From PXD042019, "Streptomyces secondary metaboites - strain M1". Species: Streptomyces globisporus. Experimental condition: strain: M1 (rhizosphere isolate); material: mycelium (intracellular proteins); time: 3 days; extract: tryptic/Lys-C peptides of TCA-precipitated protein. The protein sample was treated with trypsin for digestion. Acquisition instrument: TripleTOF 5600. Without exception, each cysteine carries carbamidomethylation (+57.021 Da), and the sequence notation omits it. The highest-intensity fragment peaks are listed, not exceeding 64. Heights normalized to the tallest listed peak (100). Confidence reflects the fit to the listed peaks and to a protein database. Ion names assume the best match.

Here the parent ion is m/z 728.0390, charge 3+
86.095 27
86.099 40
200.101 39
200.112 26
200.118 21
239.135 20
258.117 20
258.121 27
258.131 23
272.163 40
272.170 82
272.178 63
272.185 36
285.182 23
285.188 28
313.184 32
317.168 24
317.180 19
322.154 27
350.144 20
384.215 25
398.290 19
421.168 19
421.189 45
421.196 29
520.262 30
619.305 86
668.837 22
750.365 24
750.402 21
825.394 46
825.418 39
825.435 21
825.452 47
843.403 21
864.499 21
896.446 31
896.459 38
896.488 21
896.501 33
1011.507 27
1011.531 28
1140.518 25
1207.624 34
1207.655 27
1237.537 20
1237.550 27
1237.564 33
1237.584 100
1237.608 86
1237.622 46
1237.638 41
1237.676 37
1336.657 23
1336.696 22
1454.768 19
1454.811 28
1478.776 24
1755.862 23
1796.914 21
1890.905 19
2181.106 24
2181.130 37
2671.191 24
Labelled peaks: 825.435 -> y7 | 896.488 -> y8 | 1011.507 -> y9 | 1237.608 -> y11 | 619.305 -> y11²⁺ | 1336.657 -> y12 | 668.837 -> y12²⁺ | 750.365 -> y13²⁺ | 843.403 -> y14²⁺ | 200.101 -> b3 | 313.184 -> b4 | 421.189 -> AWY internal | 86.095 -> immonium L/I
Proposed sequence: AGALIAWYVPEDAPAHTPFR 0.90
Error: -2.5 ppm | Intensity explained: 23% | Protein match: Probable M18 family aminopeptidase 2 (apeB, A0ABN8V9X9) | Residues: 60-79 | Taxon: Streptomyces globisporus | Measured neutral mass: 2181.095 Da